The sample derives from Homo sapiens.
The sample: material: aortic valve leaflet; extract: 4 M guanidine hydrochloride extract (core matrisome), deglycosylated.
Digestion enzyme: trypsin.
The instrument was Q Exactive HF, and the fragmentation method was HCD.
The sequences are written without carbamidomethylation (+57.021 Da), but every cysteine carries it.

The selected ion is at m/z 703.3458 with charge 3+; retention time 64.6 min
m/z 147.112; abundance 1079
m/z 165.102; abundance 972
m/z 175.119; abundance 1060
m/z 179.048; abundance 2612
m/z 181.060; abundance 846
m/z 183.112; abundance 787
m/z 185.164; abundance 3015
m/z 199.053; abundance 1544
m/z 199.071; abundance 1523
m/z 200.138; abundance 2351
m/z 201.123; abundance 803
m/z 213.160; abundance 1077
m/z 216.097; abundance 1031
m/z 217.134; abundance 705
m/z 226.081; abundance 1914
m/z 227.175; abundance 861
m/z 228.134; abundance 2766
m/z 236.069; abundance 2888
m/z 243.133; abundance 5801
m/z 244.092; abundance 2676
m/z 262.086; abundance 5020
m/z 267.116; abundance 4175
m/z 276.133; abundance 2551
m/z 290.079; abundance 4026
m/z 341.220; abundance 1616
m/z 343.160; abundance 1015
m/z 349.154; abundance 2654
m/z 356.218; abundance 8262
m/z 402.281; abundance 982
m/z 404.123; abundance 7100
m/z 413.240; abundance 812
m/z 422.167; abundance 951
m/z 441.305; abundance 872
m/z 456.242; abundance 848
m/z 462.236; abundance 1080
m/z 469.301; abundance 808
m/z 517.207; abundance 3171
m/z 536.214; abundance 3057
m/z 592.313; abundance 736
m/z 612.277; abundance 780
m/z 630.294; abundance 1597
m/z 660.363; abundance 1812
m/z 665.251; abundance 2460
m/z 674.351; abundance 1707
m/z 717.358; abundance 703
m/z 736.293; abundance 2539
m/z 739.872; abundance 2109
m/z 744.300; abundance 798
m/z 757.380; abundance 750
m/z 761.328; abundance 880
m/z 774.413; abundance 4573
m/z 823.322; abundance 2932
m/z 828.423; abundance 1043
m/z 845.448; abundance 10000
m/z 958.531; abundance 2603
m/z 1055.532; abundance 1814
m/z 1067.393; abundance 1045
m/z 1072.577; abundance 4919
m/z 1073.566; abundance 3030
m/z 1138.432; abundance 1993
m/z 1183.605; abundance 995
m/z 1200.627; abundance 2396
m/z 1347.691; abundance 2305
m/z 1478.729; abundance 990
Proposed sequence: CENLIMFQNLANEEVRK, 99%
Elemental formula: C89H146N26O29S2
Mass error: -1.6 ppm
Species: Homo sapiens
Order not shown by the fragments: C1-E2, V15-R16
Ions assigned:
- y1, 147.11
- y3, 402.28
- y5, 660.36
- y6, 774.41
- y7, 845.45
- y8, 958.53
- y9, 1072.58
- y10, 1200.63
- y11, 1347.69
- y11²⁺, 674.35
- y12, 1478.73
- y12²⁺, 739.87
- b2, 290.08
- b3, 404.12
- b4, 517.21
- b5, 630.29
- b6, 761.33
- y6-NH3, 757.38
- y7-NH3, 828.42
- y9-NH3, 1055.53
- y10-NH3, 1183.61
- y10-NH3²⁺, 592.31
- b5-H2O, 612.28
- b6-NH3, 744.30
- a2, 262.09
- int(NL-CO), 200.14
- int(EN-CO), 216.10
- int(EN-H2O), 226.08
- int(LI), 227.18
- int(NL), 228.13
- int(EN), 244.09
- int(FQ), 276.13